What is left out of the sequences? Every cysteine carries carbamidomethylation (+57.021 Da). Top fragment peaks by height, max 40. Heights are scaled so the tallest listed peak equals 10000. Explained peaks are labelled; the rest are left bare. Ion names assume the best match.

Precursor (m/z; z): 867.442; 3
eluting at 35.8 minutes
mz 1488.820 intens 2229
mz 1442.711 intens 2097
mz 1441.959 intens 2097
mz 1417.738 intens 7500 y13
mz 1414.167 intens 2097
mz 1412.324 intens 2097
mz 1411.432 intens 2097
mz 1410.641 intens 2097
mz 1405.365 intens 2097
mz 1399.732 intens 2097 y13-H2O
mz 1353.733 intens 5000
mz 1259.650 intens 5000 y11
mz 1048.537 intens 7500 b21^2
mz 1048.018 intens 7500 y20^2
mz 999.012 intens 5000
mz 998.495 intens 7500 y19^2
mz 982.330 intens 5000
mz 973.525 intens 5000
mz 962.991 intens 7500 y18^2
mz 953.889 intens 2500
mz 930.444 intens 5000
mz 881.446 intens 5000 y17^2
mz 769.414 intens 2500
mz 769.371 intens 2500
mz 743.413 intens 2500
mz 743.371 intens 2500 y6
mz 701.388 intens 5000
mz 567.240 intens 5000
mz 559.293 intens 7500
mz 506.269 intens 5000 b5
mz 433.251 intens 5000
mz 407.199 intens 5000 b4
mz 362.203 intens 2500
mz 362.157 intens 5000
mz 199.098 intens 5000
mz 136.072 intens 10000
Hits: {"VGSYVVAYSSGLSAFNAAITHFNPK": 0.90}
Calculated mass: 2599.3071 Da
Intensity explained: 39%
Backbone bonds with an ion: 9 of 24
Residues whose order the peaks leave open: V1-Y4, S9-L12, S13-A14, F15-I19, T20-H21, F22-K25

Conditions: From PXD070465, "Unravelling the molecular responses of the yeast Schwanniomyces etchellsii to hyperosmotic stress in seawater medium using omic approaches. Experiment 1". Conditions of this sample: organism: Schwanniomyces etchellsii; strain: CECT 11406; material: yeast cells. The peptides result from digestion with trypsin. Measured on TripleTOF 6600+.